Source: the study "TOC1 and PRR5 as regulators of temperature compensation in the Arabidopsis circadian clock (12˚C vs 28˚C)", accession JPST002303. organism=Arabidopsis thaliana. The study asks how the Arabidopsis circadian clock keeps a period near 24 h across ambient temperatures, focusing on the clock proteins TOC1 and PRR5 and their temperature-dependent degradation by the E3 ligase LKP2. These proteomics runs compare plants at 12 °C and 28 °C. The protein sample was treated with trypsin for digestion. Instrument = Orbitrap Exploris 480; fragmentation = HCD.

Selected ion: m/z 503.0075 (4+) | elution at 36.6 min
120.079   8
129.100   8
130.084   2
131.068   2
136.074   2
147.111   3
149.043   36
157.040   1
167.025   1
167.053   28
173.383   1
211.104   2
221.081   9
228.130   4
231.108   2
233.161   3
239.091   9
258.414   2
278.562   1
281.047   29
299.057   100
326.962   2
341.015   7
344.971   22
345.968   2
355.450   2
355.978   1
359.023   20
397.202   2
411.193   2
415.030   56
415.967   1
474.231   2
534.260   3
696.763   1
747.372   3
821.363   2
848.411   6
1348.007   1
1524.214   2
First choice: VQFSKETNNLTNVHSYK
Match confidence: 90%
Other contenders: none in contention
Elemental formula: C88H137N25O29; Calculated monoisotopic mass: 2008.0014 Da; Precursor error: -0.3 ppm; Measured neutral mass: 2008.001 Da; Order not fixed by the main ion series: V1-Q2, F3-L10, N12-V13, S15-Y16
Ions assigned: 129.100 y1-18, 120.079 imm F, 848.411 y7, 228.130 b2, 747.372 y6, 147.111 y1, 534.260 y4, 397.202 y3, 211.104 b2-17, 136.074 imm Y, 130.084 y1-17